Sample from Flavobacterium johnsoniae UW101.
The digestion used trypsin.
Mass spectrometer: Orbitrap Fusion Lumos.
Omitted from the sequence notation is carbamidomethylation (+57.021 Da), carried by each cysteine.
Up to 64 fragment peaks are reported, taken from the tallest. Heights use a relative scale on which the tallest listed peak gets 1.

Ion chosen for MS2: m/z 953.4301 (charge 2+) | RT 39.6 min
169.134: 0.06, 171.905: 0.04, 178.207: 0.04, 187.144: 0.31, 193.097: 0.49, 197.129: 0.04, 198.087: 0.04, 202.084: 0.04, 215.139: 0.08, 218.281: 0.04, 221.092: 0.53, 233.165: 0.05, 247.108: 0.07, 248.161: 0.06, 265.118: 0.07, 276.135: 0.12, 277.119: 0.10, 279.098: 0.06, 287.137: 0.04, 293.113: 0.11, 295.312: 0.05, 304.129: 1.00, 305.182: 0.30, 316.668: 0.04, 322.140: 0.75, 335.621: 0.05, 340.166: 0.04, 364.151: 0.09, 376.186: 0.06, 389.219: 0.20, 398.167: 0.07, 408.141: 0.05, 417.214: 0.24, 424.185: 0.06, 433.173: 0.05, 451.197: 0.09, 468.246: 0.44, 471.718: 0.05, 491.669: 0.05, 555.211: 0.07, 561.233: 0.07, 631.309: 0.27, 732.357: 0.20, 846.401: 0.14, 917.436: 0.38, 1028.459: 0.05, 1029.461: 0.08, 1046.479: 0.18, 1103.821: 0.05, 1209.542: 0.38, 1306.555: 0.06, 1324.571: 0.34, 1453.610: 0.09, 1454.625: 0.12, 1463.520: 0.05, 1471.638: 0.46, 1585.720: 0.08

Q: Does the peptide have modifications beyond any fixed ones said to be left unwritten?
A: No reportable modification.

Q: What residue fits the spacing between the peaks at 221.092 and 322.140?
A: Peak-to-peak difference 101.048; matches threonine (T), residue mass 101.048.

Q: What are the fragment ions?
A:
| m/z | ion |
|---|---|
| 304.129 | b3-18 |
| 322.140 | b3 |
| 221.092 | b2 |
| 193.097 | a2 |
| 1471.638 | y12 |
| 468.246 | y4 |
| 917.436 | y8 |
| 1209.542 | y10 |
| 1324.571 | y11 |
| 187.144 | int(TI-28) |
| 305.182 | y3 |
| 631.309 | y5 |
| 417.214 | b4-18 |
| 732.357 | y6 |
| 1046.479 | y9 |
| 846.401 | y7 |
| 1454.625 | y12-17 |
| 293.113 | int(YE) |
| 364.151 | int(YEA) |
| 1029.461 | y9-17 |
| 215.139 | int(TI) |
| 265.118 | int(YT) |
| 555.211 | int(FDYE) |
| 247.108 | int(YT-18) |
| 376.186 | int(IFD) |
| 248.161 | y2 |
| 1306.555 | y11-18 |
| 279.098 | int(DY) |
| 408.141 | int(DYE) |
| 197.129 | int(TI-18) |
| 287.137 | int(ANT) |

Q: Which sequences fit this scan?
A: GYTIFDYEANTYYGTK - near certain